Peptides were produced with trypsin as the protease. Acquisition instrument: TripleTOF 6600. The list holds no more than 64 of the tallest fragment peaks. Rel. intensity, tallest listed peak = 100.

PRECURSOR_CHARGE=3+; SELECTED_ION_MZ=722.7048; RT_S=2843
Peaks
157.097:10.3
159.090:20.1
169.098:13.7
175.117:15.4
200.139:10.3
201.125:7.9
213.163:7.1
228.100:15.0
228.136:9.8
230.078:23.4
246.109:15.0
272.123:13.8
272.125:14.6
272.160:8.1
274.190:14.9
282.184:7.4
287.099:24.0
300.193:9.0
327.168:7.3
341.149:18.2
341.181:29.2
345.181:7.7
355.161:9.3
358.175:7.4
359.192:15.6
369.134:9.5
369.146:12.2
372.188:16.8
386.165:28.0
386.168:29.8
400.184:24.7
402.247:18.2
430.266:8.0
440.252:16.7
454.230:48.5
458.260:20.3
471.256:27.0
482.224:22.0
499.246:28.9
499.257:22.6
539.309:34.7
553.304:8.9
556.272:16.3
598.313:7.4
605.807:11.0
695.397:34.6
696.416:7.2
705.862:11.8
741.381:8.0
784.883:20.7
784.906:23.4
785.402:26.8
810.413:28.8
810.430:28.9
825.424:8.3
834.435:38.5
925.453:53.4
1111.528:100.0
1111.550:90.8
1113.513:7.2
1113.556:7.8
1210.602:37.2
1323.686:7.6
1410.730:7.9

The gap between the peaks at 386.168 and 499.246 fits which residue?
The peaks are 113.078 apart, matching leucine or isoleucine (L/I) with residue mass 113.084.

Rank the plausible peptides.
VGDNIVSASLVWDDGVHQVR
Probability: 0.99

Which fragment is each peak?
| m/z | ion |
|---|---|
| 175.117 | y1 |
| 274.190 | y2 |
| 402.247 | y3 |
| 539.309 | y4 |
| 695.397 | y6 |
| 810.430 | y7 |
| 925.453 | y8 |
| 1111.528 | y9 |
| 556.272 | y9 2+ |
| 1210.602 | y10 |
| 605.807 | y10 2+ |
| 1323.686 | y11 |
| 1410.730 | y12 |
| 705.862 | y12 2+ |
| 741.381 | y13 2+ |
| 784.883 | y14 2+ |
| 834.435 | y15 2+ |
| 157.097 | b2 |
| 272.125 | b3 |
| 386.168 | b4 |
| 499.246 | b5 |
| 598.313 | b6 |
| 454.230 | y8-H2O 2+ |
| 369.146 | b4-NH3 |
| 482.224 | b5-NH3 |
| 825.424 | b9-H2O |
| 358.175 | a4 |
| 471.256 | a5 |
| 200.139 | internal NI-CO |
| 201.125 | internal SL |
| 213.163 | internal IV |
| 228.100 | internal SAS-H2O |
| 228.136 | internal NI |
| 230.078 | internal DN |
| 246.109 | internal SAS |
| 272.160 | internal ASL |
| 282.184 | internal IVS-H2O |
| 287.099 | internal GDN |
| 300.193 | internal IVS |
| 345.181 | internal VSAS |
| 359.192 | internal SASL |
| 400.184 | internal GDNI |
| 159.090 | Imm-W |

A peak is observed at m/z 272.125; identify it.
Identity of m/z 272.125: b3 - the first 3 residues (VGD), charge 1+.

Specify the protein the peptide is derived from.
Cucumisin (VIT_13s0019g02480, D7TLL6), residues 671 to 690; number of other genes with the same peptide: 3.

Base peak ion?
At m/z 1111.528: y9, corresponding to the last 9 residues (WDDGVHQVR), charge 1+.

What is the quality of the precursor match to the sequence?
+2.8 ppm, based on a calculated m/z of 722.7028.